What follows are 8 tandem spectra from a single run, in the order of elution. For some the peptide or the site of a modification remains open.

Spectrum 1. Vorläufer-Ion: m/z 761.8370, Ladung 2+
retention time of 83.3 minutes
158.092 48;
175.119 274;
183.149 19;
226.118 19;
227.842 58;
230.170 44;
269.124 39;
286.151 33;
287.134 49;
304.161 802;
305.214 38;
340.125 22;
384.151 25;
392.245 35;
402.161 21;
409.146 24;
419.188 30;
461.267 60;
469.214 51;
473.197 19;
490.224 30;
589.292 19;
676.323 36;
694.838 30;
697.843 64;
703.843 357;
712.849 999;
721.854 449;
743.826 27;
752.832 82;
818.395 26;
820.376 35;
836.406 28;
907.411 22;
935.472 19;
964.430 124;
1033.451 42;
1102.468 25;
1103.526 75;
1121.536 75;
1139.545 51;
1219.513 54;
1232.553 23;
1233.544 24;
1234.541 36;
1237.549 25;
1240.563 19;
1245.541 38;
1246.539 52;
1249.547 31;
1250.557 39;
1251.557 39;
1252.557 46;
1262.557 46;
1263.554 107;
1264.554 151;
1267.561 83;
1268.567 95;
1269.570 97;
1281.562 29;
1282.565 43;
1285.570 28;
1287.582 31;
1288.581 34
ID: (tmtpro)-SS(ph)GSGSSVADER
Conf.: 98%
Next best: none close
Marked peaks: {"158.092": "y1-17", "175.119": "y1", "286.151": "y2-18", "287.134": "y2-17", "304.161": "y2", "305.214": "cleaved tag", "392.245": "b1", "402.161": "y3-17", "419.188": "y3", "461.267": "b2-98", "473.197": "y4-17", "490.224": "y4", "589.292": "y5", "676.323": "y6", "712.849": "p-98^2", "752.832": "p-18^2", "820.376": "y8", "836.406": "b7-98", "907.411": "y9", "935.472": "b8-98", "964.430": "y10", "1033.451": "b8", "1121.536": "b10-98", "1219.513": "b10"}

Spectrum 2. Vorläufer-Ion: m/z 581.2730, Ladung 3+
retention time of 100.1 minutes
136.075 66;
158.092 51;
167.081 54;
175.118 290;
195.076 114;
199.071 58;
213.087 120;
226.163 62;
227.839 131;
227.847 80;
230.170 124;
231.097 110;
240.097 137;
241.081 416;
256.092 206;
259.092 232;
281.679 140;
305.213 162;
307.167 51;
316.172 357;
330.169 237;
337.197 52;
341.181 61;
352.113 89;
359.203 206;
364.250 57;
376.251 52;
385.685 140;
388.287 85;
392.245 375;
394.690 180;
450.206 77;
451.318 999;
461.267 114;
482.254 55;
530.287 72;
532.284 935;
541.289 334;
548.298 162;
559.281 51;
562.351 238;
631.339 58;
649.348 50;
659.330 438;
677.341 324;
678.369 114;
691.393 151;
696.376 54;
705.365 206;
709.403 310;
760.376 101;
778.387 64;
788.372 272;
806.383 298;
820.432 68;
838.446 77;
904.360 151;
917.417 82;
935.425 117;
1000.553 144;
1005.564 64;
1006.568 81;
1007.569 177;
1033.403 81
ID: (tmtpro)-SSS(ph)EEEEEK(tmtpro)
Conf.: 55%
Next best: (tmtpro)-SS(ph)SEEEEEK(tmtpro) 40%
Marked peaks, assuming the first: {"226.163": "y1^2", "281.679": "y2-18^2", "305.213": "cleaved tag", "364.250": "a1", "392.245": "b1", "451.318": "y1", "461.267": "b2-18", "548.298": "b3-98", "562.351": "y2-18", "677.341": "b4-98", "691.393": "y3-18", "709.403": "y3", "806.383": "b5-98", "820.432": "y4-18", "838.446": "y4", "904.360": "b5", "935.425": "b6-98", "1033.403": "b6"}

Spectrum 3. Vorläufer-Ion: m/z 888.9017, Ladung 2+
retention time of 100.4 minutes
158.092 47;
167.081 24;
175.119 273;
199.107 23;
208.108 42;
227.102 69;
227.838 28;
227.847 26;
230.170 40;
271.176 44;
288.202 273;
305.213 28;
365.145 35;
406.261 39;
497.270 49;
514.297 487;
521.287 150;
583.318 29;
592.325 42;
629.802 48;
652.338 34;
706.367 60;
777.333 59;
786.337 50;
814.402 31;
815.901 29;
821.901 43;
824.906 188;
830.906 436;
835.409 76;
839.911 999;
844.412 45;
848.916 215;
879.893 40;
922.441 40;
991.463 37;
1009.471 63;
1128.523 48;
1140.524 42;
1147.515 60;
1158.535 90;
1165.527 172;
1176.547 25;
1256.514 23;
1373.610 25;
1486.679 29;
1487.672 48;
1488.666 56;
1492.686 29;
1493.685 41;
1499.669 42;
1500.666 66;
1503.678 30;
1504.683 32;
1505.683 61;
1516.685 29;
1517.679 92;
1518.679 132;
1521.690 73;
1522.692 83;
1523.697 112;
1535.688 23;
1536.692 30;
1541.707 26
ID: (tmtpro)-TDANESSSS(ph)PEIR
Conf.: 98%
Next best: none close
Marked peaks: {"158.092": "y1-17", "175.119": "y1", "199.107": "int(PE-28)", "227.102": "int(PE)", "271.176": "y2-17", "288.202": "y2", "305.213": "cleaved tag", "406.261": "b1", "497.270": "y4-17", "514.297": "y4", "521.287": "b2", "583.318": "y5-98", "592.325": "b3", "706.367": "b4", "835.409": "b5", "839.911": "p-98^2", "844.412": "y8-98", "879.893": "p-18^2", "922.441": "b6", "991.463": "b7-18", "1009.471": "b7", "1158.535": "y11-98", "1165.527": "b9-98", "1256.514": "y11"}

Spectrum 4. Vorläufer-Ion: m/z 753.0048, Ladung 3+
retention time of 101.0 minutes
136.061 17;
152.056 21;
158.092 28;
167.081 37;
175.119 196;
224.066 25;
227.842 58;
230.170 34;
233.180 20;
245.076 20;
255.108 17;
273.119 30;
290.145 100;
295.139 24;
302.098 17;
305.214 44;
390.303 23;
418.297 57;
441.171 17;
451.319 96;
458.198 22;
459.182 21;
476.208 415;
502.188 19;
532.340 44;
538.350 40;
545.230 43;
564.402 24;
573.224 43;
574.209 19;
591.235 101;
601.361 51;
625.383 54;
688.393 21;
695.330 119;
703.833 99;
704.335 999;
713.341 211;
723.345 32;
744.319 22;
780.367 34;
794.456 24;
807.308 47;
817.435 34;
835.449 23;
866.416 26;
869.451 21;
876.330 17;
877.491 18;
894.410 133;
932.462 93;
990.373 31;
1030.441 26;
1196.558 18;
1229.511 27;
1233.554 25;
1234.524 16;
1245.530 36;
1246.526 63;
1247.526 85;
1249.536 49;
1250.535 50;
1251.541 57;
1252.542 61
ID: (tmtpro)-SESDGNPS(ph)TEDESSK(tmtpro)
Conf.: 55%
Next best: (tmtpro)-SESDGNPST(ph)EDESSK(tmtpro) 35%
Marked peaks, assuming the first: {"305.214": "cleaved tag", "451.319": "y1", "538.350": "y2", "625.383": "y3", "723.345": "b4", "780.367": "b5", "866.416": "a6", "869.451": "y5", "894.410": "b6"}

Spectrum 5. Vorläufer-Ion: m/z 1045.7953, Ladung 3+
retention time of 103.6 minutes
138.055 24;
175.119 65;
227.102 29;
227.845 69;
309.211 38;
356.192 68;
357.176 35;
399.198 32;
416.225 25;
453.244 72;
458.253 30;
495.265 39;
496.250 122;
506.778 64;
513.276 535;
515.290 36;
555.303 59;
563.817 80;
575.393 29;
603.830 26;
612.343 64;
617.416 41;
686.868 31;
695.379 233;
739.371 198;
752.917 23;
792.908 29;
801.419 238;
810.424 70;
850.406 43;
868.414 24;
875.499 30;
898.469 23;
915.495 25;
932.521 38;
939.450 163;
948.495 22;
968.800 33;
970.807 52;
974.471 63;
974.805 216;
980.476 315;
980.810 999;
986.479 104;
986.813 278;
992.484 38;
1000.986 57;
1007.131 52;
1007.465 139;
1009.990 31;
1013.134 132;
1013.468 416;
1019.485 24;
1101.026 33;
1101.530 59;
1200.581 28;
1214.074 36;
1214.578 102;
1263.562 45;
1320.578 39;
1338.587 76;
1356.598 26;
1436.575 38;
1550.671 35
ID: (tmtpro)-RREEGPPPPS(ph)PDGASS(ph)DAEPEPPSGR
Conf.: 55%
Next best: (tmtpro)-RREEGPPPPS(ph)PDGAS(ph)SDAEPEPPSGR 40%
Marked peaks, assuming the first: {"175.119": "y1", "227.102": "int(EP)", "309.211": "b2^2", "399.198": "y4-17", "416.225": "y4", "458.253": "b5-17^2", "495.265": "y5-18", "496.250": "y5-17", "506.778": "b6-17^2", "513.276": "y5", "515.290": "b6^2", "555.303": "b7-17^2", "563.817": "b7^2", "603.830": "b8-17^2", "612.343": "b8^2", "617.416": "b2", "695.379": "b10-98^2", "739.371": "y7", "801.419": "b12-98^2", "850.406": "b12^2", "868.414": "y8", "875.499": "b4", "915.495": "b5-17", "932.521": "b5", "939.450": "y9", "1013.134": "p-98^3", "1013.468": "p-98^3 iso1", "1338.587": "y14-98", "1436.575": "y14", "1550.671": "y16-98"}

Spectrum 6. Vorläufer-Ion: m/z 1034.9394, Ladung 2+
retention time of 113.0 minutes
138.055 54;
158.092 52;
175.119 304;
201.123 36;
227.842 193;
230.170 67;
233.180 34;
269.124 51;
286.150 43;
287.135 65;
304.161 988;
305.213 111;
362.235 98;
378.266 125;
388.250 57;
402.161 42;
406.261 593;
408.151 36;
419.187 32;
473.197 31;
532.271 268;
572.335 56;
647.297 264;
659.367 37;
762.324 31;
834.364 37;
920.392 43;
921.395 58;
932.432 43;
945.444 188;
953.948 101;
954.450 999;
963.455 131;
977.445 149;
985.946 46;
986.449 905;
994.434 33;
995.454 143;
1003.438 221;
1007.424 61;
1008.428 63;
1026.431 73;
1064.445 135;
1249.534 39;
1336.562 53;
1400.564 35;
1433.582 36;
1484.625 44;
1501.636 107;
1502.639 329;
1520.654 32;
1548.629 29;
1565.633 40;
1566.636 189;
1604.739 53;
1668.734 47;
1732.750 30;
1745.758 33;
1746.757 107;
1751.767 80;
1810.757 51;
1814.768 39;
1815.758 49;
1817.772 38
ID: (tmtpro)-TPS(ph)SGTM(ox)SSADDLDER
Conf.: 60%
Next best: (tmtpro)-TPSS(ph)GTM(ox)SSADDLDER 30%; (tmtpro)-TPSSGT(ph)M(ox)SSADDLDER 10%
Marked peaks, assuming the first: {"158.092": "y1-17", "175.119": "y1", "286.150": "y2-18", "287.135": "y2-17", "304.161": "y2", "305.213": "cleaved tag", "378.266": "a1", "402.161": "y3-17", "406.261": "b1", "419.187": "y3", "532.271": "y4", "572.335": "b3-98", "647.297": "y5", "659.367": "b4-98", "762.324": "y6", "920.392": "y8", "985.946": "p-98^2", "1007.424": "y9", "1008.428": "y9 iso1", "1026.431": "p-17^2", "1565.633": "y15-98"}

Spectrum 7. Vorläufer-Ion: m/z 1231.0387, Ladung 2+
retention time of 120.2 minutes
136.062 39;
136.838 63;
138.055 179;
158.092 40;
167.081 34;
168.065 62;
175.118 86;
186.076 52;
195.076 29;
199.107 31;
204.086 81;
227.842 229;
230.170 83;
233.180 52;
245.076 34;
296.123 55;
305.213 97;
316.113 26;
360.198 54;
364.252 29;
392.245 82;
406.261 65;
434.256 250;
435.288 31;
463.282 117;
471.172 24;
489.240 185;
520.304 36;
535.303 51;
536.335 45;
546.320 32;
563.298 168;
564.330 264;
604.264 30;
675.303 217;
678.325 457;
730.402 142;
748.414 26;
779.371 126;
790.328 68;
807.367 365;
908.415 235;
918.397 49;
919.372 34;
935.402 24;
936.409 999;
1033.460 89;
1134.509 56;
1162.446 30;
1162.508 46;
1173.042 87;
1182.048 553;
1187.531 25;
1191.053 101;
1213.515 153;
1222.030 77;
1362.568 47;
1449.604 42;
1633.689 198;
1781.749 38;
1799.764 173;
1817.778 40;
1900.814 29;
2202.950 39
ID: (tmtpro)-SATPS(ph)PSSSINEEDADEANR
Conf.: 90%
Next best: (tmtpro)-SATPSPS(ph)SSINEEDADEANR 5%
Marked peaks, assuming the first: {"158.092": "y1-17", "175.118": "y1", "305.213": "cleaved tag", "316.113": "int(EDA)", "360.198": "y3", "364.252": "a1", "392.245": "b1", "435.288": "a2", "463.282": "b2", "489.240": "y4", "536.335": "a3", "546.320": "b3-18", "564.330": "b3", "604.264": "y5", "675.303": "y6", "730.402": "b5-98", "790.328": "y7", "919.372": "y8", "1182.048": "p-98^2", "1222.030": "p-18^2", "1362.568": "y12", "1449.604": "y13", "1633.689": "y15", "1799.764": "y17-98", "1900.814": "y18-98"}

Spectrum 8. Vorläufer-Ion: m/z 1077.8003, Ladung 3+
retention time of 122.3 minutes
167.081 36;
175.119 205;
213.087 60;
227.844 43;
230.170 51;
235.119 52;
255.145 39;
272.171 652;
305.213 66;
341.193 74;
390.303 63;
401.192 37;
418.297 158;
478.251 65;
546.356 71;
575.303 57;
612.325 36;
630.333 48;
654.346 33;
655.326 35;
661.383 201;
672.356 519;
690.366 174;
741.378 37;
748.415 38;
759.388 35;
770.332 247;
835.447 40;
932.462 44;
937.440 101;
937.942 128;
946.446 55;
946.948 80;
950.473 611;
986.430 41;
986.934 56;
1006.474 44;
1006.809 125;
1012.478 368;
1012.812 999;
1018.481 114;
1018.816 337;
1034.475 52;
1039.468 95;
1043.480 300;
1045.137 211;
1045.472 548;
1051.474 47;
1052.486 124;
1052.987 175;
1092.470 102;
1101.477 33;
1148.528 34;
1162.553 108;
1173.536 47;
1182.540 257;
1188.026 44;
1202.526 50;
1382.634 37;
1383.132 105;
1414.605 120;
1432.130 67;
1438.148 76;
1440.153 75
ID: (tmtpro)-LQDSSDPDTGS(ph)EEEGSSRLSPPHS(ph)PR
Conf.: 40%
Next best: (tmtpro)-LQDSSDPDT(ph)GSEEEGSSRLSPPHS(ph)PR 35%; (tmtpro)-LQDSSDPDTGSEEEGSSRLS(ph)PPHS(ph)PR 10%; (tmtpro)-LQDSSDPDTGSEEEGSS(ph)RLSPPHS(ph)PR 5%
Marked peaks, assuming the first: {"175.119": "y1", "213.087": "int(DP)", "235.119": "int(PH)", "255.145": "y2-17", "272.171": "y2", "305.213": "cleaved tag", "341.193": "y3-98", "390.303": "a1", "418.297": "b1", "478.251": "y4-98", "546.356": "b2", "575.303": "y5-98", "630.333": "y12-98^2", "661.383": "b3", "672.356": "y6-98", "748.415": "b4", "759.388": "y7-98", "770.332": "y6", "835.447": "b5", "932.462": "b6-18", "950.473": "b6", "986.430": "y18-98^2", "986.934": "y18-98^2 iso1", "1045.137": "p-98^3", "1045.472": "p-98^3 iso1", "1092.470": "y20-98^2", "1162.553": "b8", "1182.540": "b20-98^2"}

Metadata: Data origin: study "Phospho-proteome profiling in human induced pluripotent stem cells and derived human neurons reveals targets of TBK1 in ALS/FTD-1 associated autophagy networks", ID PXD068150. In terms of species, the sample is from Homo sapiens. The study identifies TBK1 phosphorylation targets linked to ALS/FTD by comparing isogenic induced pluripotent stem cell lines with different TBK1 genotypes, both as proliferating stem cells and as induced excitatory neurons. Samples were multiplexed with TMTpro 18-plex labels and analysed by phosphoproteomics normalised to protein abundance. Cell pellets lysed in guanidine HCl, reduced, alkylated, LysC/trypsin digested, TMTpro 18-plex labelled and pooled; TiO2 phosphopeptide enrichment with flow-through kept; high-pH reversed-phase fractionation; Orbitrap LC-MS/MS with HCD MS2. Sample details: method: TMTpro 18-plex, Orbitrap HCD MS2. The digest was prepared with trypsin. Which fragmentation method? HCD.